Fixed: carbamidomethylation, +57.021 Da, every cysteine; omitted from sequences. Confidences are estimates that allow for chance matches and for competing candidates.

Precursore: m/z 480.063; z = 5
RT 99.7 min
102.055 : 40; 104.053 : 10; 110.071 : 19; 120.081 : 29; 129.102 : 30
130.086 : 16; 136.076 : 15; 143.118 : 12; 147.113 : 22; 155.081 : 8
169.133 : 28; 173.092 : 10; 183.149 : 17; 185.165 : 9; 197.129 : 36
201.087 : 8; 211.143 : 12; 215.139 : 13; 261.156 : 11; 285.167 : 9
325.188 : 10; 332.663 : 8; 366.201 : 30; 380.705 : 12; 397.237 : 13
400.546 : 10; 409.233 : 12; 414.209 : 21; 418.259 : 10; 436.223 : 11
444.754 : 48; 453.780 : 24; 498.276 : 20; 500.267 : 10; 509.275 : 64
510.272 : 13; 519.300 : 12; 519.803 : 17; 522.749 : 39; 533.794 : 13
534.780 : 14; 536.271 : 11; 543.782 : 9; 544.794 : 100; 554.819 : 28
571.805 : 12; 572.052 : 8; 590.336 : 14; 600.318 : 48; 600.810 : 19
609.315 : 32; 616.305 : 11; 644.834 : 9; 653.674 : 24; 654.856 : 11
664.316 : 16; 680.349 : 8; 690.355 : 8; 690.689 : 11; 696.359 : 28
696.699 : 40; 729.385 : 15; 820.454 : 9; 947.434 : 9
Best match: LPVQLQRAMAAEAEASREARAK
Estimated confidence: 0.99
Formula: C100H174N34O32S
Intensity explained: 63%
From protein: Stomatin (STOM, P27105)
Organism: Homo sapiens
Neutral mass: 2395.279 Da
Peak annotations: E immonium (102.055); M immonium (104.053); y(1)-H2O (129.102); y(1)-NH3 (130.086); y(1) (147.113); PV-CO internal (169.133); AE-CO internal (173.092); a(2) (183.149); PV internal (197.129); AE internal (201.087); b(2) (211.143); QR internal (285.167); PVQ internal (325.188); y(7)++ (409.233); b(7)++ (418.259); y(8)++ (444.754); b(8)++ (453.780); y(9)-H2O++ (500.267); y(9)++ (509.275); b(9)++ (519.300); y(10)++ (544.794); b(10)++ (554.819); b(11)++ (590.336); y(11)-H2O++ (600.318); y(11)++ (609.315); y(12)++ (644.834); y(18)+++ (653.674); b(12)++ (654.856); y(13)++ (680.349); y(19)+++ (696.359); y(19)+++ iso1 (696.699); y(20)+++ (729.385)

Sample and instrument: The sample was taken from Homo sapiens. Experimental condition: method: Q Exactive, LC-MS/MS. Enzyme: trypsin. The fragmentation method was HCD.